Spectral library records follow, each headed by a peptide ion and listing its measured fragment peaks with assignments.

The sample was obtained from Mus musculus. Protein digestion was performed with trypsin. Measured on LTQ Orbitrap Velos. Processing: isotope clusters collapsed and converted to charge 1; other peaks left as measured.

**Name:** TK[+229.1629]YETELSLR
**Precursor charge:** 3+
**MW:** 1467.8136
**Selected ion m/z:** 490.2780
Masse 102.055, Int. 18 imm(E);
Masse 110.072, Int. 3;
Masse 119.082, Int. 4;
Masse 136.076, Int. 100 imm(Y);
Masse 157.126, Int. 6;
Masse 158.092, Int. 2 y1-NH3+;
Masse 173.128, Int. 2 int LS-CO;
Masse 175.120, Int. 12 y1+;
Masse 185.093, Int. 2;
Masse 201.124, Int. 3 int LS;
Masse 203.104, Int. 4 int ET-CO;
Masse 213.088, Int. 3 int ET-H2O;
Masse 216.164, Int. 8;
Masse 230.172, Int. 21 intact tag;
Masse 231.098, Int. 6 int ET;
Masse 265.120, Int. 12 int YE-CO;
Masse 271.176, Int. 4 y2-NH3+;
Masse 276.089, Int. 2;
Masse 288.204, Int. 4 y2+;
Masse 293.114, Int. 10 int YE;
Masse 302.688, Int. 2 b3-H2O++;
Masse 313.245, Int. 6;
Masse 330.271, Int. 4;
Masse 331.255, Int. 2;
Masse 358.211, Int. 4 y3-NH3+;
Masse 375.237, Int. 18 y3+;
Masse 376.277, Int. 4;
Masse 386.262, Int. 18;
Masse 415.288, Int. 2;
Masse 417.730, Int. 2 b5-H2O++;
Masse 431.320, Int. 6 a2+;
Masse 441.303, Int. 3 b2-H2O+;
Masse 442.288, Int. 2 b2-NH3+;
Masse 458.314, Int. 2;
Masse 459.315, Int. 88 b2+;
Masse 461.265, Int. 2;
Masse 484.614, Int. 2;
Masse 487.754, Int. 1;
Masse 488.322, Int. 28 y4+;
Masse 496.759, Int. 2 y8-H2O++;
Masse 523.343, Int. 2;
Masse 549.327, Int. 3;
Masse 594.386, Int. 4 a3+;
Masse 599.354, Int. 3 y5-H2O+;
Masse 617.365, Int. 26 y5+;
Masse 622.379, Int. 23 b3+;
Masse 650.375, Int. 2 int K[+229.1629]YE;
Masse 674.383, Int. 2;
Masse 678.368, Int. 2;
Masse 700.407, Int. 2 y6-H2O+;
Masse 718.413, Int. 68 y6+;
Masse 723.429, Int. 2 a4+;
Masse 751.423, Int. 7 b4+;
Masse 820.470, Int. 2;
Masse 821.476, Int. 3;
Masse 822.484, Int. 8;
Masse 829.444, Int. 16 y7-H2O+;
Masse 847.456, Int. 21 y7+;
Masse 978.612, Int. 63;
Masse 992.515, Int. 2 y8-H2O+;
Masse 1010.519, Int. 10 y8+;
Masse 1349.770, Int. 2 y9-H2O+;
Masse 1367.782, Int. 4 y9+;
Masse 1407.832, Int. 26
Conf.: 99%

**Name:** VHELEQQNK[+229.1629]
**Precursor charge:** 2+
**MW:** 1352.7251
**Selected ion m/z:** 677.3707
Masse 101.071, Int. 2 imm(Q);
Masse 110.071, Int. 68 imm(H);
Masse 138.066, Int. 3;
Masse 139.852, Int. 2;
Masse 147.303, Int. 2;
Masse 164.119, Int. 10;
Masse 166.062, Int. 60;
Masse 194.462, Int. 2;
Masse 209.140, Int. 24 a2+;
Masse 210.147, Int. 2;
Masse 215.140, Int. 3;
Masse 220.109, Int. 36;
Masse 223.196, Int. 2;
Masse 230.171, Int. 36 intact tag;
Masse 231.027, Int. 2;
Masse 237.135, Int. 100 b2+;
Masse 237.908, Int. 2;
Masse 239.115, Int. 11 int HE-CO;
Masse 240.099, Int. 3;
Masse 249.098, Int. 6 int HE-H2O;
Masse 250.086, Int. 2;
Masse 267.110, Int. 30 int HE;
Masse 295.102, Int. 3;
Masse 313.245, Int. 2;
Masse 330.271, Int. 4;
Masse 348.168, Int. 6 b3-H2O+;
Masse 362.184, Int. 9 int HEL-H2O;
Masse 366.178, Int. 66 b3+;
Masse 376.277, Int. 22 y1+;
Masse 380.195, Int. 6 int HEL;
Masse 390.720, Int. 4;
Masse 408.183, Int. 3;
Masse 422.228, Int. 4;
Masse 433.593, Int. 2;
Masse 473.295, Int. 3 y2-NH3+;
Masse 475.299, Int. 2;
Masse 479.264, Int. 7 b4+;
Masse 490.320, Int. 26 y2+;
Masse 509.235, Int. 7 int HELE;
Masse 524.343, Int. 2;
Masse 525.690, Int. 2;
Masse 526.260, Int. 2;
Masse 609.824, Int. 3;
Masse 618.381, Int. 23 y3+;
Masse 627.838, Int. 6 y8++;
Masse 637.299, Int. 3;
Masse 662.672, Int. 2;
Masse 716.146, Int. 2;
Masse 728.418, Int. 3;
Masse 729.411, Int. 13 y4-NH3+;
Masse 746.438, Int. 21 y4+;
Masse 856.773, Int. 2;
Masse 857.477, Int. 2 y5-H2O+;
Masse 858.451, Int. 3 y5-NH3+;
Masse 875.482, Int. 23 y5+;
Masse 949.016, Int. 2;
Masse 971.539, Int. 3 y6-NH3+;
Masse 988.569, Int. 28 y6+;
Masse 1099.597, Int. 4 y7-H2O+;
Masse 1100.582, Int. 7 y7-NH3+;
Masse 1117.605, Int. 26 y7+;
Masse 1266.555, Int. 2
Conf.: 99%

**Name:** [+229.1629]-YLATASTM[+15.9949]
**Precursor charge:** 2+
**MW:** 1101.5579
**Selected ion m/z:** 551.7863
Masse 102.055, Int. 4 y1-CH4SO+;
Masse 110.071, Int. 25;
Masse 113.108, Int. 3;
Masse 120.081, Int. 11;
Masse 125.071, Int. 7;
Masse 136.076, Int. 12 imm(Y);
Masse 141.102, Int. 6;
Masse 149.027, Int. 13;
Masse 153.066, Int. 6;
Masse 157.133, Int. 12;
Masse 159.077, Int. 5 int AS;
Masse 166.053, Int. 100 y1+;
Masse 167.082, Int. 3;
Masse 169.135, Int. 8;
Masse 171.077, Int. 7;
Masse 175.120, Int. 6;
Masse 175.155, Int. 5;
Masse 185.093, Int. 20;
Masse 188.160, Int. 5;
Masse 191.119, Int. 5;
Masse 197.129, Int. 10;
Masse 203.103, Int. 16 y2-CH4SO+;
Masse 218.148, Int. 3;
Masse 230.171, Int. 61 intact tag;
Masse 242.115, Int. 3;
Masse 248.182, Int. 7;
Masse 249.090, Int. 9 y2-H2O+;
Masse 254.114, Int. 16;
Masse 257.142, Int. 3;
Masse 257.298, Int. 3;
Masse 267.101, Int. 29 y2+;
Masse 294.663, Int. 3;
Masse 315.265, Int. 3;
Masse 318.112, Int. 27;
Masse 330.700, Int. 6;
Masse 343.254, Int. 6;
Masse 365.239, Int. 15 a1+;
Masse 376.277, Int. 10;
Masse 390.738, Int. 18;
Masse 393.234, Int. 46 b1+;
Masse 456.257, Int. 4;
Masse 478.322, Int. 9 a2+;
Masse 506.319, Int. 55 b2+;
Masse 523.343, Int. 6;
Masse 549.363, Int. 7 a3+;
Masse 557.282, Int. 3;
Masse 576.351, Int. 4;
Masse 577.356, Int. 68 b3+;
Masse 634.370, Int. 13;
Masse 650.412, Int. 13 a4+;
Masse 658.398, Int. 7;
Masse 660.392, Int. 26 b4-H2O+;
Masse 670.414, Int. 12;
Masse 678.403, Int. 70 b4+;
Masse 700.317, Int. 4;
Masse 705.404, Int. 4;
Masse 721.449, Int. 10 a5+;
Masse 731.428, Int. 12 b5-H2O+;
Masse 749.442, Int. 23 b5+;
Masse 808.476, Int. 6 a6+;
Masse 818.458, Int. 8 b6-H2O+;
Masse 836.477, Int. 10 b6+;
Masse 919.527, Int. 4;
Masse 1084.237, Int. 3
Conf.: 99%